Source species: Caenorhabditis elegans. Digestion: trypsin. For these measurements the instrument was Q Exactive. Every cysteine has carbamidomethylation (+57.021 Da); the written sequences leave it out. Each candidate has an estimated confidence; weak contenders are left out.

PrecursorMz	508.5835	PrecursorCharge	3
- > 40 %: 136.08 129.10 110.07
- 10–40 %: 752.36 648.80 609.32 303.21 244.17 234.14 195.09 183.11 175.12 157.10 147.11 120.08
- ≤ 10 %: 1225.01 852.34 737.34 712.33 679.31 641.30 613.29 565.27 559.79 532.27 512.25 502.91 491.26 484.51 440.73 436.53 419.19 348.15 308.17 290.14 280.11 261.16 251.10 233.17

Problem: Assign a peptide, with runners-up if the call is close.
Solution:
  QVADETKGYLEDR: near certain, 99%

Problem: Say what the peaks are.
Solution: 136.08 = Y immonium, 175.12 = y1, 752.36 = y6, 648.80 = y11 2+, 502.91 = precursor-NH3 3+, 491.26 = y8 2+, 613.29 = y10 2+, 419.19 = y3, 532.27 = y4, 290.14 = y2, 440.73 = y7 2+
Probably mixed in: GHLEQNEAEFMSK/3 at m/z 507.23, with 147.11 = y1, 195.09 = b2, 234.14 = y2, 308.17 = b3, 512.25 = y4, 565.27 = b5, 641.30 = y5, 679.31 = b6, 712.33 = y6